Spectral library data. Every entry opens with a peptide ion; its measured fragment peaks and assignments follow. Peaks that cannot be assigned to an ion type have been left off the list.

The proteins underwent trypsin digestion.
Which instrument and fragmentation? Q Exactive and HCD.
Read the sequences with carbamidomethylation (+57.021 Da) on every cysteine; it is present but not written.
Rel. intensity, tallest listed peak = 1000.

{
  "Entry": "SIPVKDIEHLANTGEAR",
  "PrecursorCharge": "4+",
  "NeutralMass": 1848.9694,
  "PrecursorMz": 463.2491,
  "mz": [173.128, 175.119, 201.123, 246.156, 375.195, 432.217, 647.310, 718.348, 727.368, 831.431],
  "intensity": [1000, 146, 183, 252, 93, 151, 157, 320, 195, 92],
  "assignment": ["a2", "y1", "b2", "y2", "y3", "y4", "y6", "y7", "y13++", "y8"]
}
Match probability: 0.99

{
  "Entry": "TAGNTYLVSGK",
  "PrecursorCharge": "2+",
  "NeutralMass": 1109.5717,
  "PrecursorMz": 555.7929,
  "mz": [101.071, 129.066, 129.102, 145.097, 147.113, 173.092, 186.123, 204.134, 212.102, 216.098, 230.112, 265.116, 273.119, 291.165, 344.155, 375.215, 390.235, 432.236, 445.202, 460.747, 496.758, 503.319, 666.382, 767.429, 881.470, 920.477, 921.469, 938.492, 1009.527],
  "intensity": [118, 24, 66, 1000, 44, 570, 14, 74, 18, 17, 90, 17, 21, 323, 43, 14, 159, 21, 15, 18, 17, 130, 159, 151, 91, 23, 114, 478, 58],
  "assignment": ["AG-CO internal", "AG internal", "y1-H2O", "a2", "y1", "b2", "y2-H2O", "y2", "b3-H2O", "NT internal", "b3", "TY internal", "GNT internal", "y3", "b4", "y7-H2O++", "y4", "y8-H2O++", "b5", "y9-H2O++", "y10-NH3++", "y5", "y6", "y7", "y8", "y9-H2O", "y9-NH3", "y9", "y10"]
}
Match probability: 0.99

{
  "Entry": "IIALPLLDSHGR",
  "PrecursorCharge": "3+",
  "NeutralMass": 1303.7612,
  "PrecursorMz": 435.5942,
  "mz": [157.133, 175.119, 183.149, 185.128, 199.180, 211.144, 227.175, 228.619, 232.140, 282.181, 298.212, 324.227, 342.675, 369.200, 395.265, 399.216, 438.739, 439.253, 447.742, 456.231, 504.286, 508.350, 539.805, 571.257, 684.341, 797.425, 894.477],
  "intensity": [286, 39, 369, 188, 746, 298, 265, 27, 39, 44, 144, 61, 46, 35, 31, 55, 25, 63, 1000, 199, 70, 11, 35, 273, 469, 170, 368],
  "assignment": ["IA-CO internal", "y1", "LP-CO internal", "IA internal", "a2", "LP internal", "b2", "y4++", "y2", "ALP internal", "b3", "LPL internal", "y6++", "y3", "IALP internal", "y7++", "y8-H2O++", "PLLD internal", "y8++", "y4", "y9++", "b5", "y10++", "y5", "y6", "y7", "y8"]
}
Match probability: 0.99

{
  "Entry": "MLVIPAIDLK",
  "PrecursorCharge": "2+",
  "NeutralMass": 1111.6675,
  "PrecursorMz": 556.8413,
  "mz": [84.081, 86.097, 104.053, 129.102, 147.113, 157.133, 185.128, 185.165, 213.160, 217.137, 245.132, 260.197, 344.200, 397.207, 510.292, 656.398, 769.483, 868.550],
  "intensity": [67, 1000, 104, 112, 68, 50, 46, 64, 64, 445, 405, 49, 234, 117, 51, 361, 119, 161],
  "assignment": ["Imm-K-NH3", "Imm-L/I", "Imm-M", "y1-H2O", "y1", "AI-CO internal", "AI internal", "LV-CO internal", "LV internal", "a2", "b2", "y2", "b3", "PAID internal", "PAIDL internal", "y6", "y7", "y8"]
}
Match probability: 0.99

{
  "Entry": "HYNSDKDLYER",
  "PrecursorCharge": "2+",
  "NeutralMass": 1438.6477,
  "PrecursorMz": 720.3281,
  "mz": [110.071, 175.119, 273.134, 301.129, 357.212, 397.161, 415.172, 580.309, 617.232, 642.792, 651.801, 695.333, 711.323, 711.821, 823.431, 842.342, 860.355, 938.450, 1025.487, 1139.534, 1265.542, 1302.586],
  "intensity": [768, 434, 539, 1000, 74, 206, 94, 325, 138, 30, 351, 87, 184, 333, 226, 74, 77, 30, 224, 878, 67, 356],
  "assignment": ["Imm-H", "y1", "a2", "b2", "KDL internal", "b3-H2O", "b3", "y4", "b5", "y10-H2O++", "y10++", "y5", "parent-H2O++", "parent-NH3++", "y6", "b7-H2O", "b7", "y7", "y8", "y9", "b10", "y10"]
}
Match probability: 0.99